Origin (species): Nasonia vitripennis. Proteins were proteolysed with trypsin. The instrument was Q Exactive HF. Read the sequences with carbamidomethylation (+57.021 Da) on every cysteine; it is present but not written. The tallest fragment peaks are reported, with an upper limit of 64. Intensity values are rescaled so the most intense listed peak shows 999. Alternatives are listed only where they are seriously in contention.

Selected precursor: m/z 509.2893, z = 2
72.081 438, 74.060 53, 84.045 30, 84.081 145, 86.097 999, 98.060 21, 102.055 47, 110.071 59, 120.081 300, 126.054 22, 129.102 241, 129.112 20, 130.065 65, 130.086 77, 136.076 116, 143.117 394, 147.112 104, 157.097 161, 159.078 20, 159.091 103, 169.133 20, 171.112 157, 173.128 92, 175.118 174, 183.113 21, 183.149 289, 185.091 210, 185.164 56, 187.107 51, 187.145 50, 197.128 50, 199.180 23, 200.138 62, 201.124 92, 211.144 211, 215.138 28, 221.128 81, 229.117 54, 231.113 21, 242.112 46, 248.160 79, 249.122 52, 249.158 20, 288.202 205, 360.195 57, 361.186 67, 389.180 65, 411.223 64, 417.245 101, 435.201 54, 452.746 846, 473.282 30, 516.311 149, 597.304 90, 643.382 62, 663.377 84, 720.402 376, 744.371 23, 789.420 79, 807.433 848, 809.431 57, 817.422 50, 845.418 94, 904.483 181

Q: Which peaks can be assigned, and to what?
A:
86.097 → immonium L/I
807.433 → y7
452.746 → y8^2
72.081 → immonium V
720.402 → y6
120.081 → immonium F
183.149 → a2
211.144 → b2
185.091 → internal PS
288.202 → y2
904.483 → y8
175.118 → y1
157.097 → internal PS-CO
516.311 → y4
417.245 → y3
201.124 → internal VE-CO
663.377 → y5
789.420 → y7-H2O
389.180 → internal PSGF
229.117 → internal VE
102.055 → immonium E
242.112 → internal PSG
84.045 → immonium E-H2O
129.112 → immonium R

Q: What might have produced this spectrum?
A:
- LPSGFVELR - 99%